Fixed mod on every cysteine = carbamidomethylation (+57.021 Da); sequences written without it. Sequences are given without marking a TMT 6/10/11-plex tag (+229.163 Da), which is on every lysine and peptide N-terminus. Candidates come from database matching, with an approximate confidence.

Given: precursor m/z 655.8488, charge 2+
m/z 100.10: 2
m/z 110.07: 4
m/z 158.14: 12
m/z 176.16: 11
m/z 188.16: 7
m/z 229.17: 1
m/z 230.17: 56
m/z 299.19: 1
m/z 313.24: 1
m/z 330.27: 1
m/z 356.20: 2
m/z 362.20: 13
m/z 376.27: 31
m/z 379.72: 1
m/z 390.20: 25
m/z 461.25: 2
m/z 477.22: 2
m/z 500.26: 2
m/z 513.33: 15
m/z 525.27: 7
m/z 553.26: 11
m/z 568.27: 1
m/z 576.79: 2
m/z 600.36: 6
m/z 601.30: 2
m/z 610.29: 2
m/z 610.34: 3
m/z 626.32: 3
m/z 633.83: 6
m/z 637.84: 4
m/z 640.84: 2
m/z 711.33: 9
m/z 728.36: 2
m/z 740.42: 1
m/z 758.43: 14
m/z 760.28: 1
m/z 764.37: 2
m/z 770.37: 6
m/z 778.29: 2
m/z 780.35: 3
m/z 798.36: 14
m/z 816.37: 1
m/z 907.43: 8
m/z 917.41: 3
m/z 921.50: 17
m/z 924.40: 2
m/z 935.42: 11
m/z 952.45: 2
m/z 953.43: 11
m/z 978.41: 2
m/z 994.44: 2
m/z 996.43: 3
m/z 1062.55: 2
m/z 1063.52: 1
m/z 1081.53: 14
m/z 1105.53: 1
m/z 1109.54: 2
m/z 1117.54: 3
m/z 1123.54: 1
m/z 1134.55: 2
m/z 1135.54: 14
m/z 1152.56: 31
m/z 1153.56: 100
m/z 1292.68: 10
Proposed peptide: CYTGSHK
Assignment confidence: 95%
Modifications: only the fixed ones
Chemical formula: C51[13C]8H93N13[15N]2O16S
Calculated mass: 1309.6855 Da
Backbone bonds with an ion: 5 of 6
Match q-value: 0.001
From protein: Tubulin polymerization-promoting protein family member 3 (NEMVEDRAFT_v1g235494, A7SHU5)
Protein's organism: Nematostella vectensis
Peak identities: 110.07 = H immonium; 230.17 = tag ion; 362.20 = a1; 376.27 = y1; 379.72 = y5²⁺; 390.20 = b1; 461.25 = y6²⁺; 513.33 = y2; 525.27 = a2; 553.26 = b2; 600.36 = y3; 626.32 = a3; 711.33 = b4; 740.42 = y5-H2O; 758.43 = y5; 770.37 = a5; 780.35 = b5-H2O; 798.36 = b5; 907.43 = a6; 917.41 = b6-H2O; 921.50 = y6; 935.42 = b6

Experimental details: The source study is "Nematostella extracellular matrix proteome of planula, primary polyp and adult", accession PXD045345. The sample was taken from Nematostella vectensis. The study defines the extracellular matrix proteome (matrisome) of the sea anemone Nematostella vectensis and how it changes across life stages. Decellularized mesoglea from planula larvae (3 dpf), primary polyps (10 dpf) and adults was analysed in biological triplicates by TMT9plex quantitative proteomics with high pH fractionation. Sample conditions: material: decellularized mesoglea (extracellular matrix). Protease for the digest: trypsin. Mass spectrometer used: Q Exactive.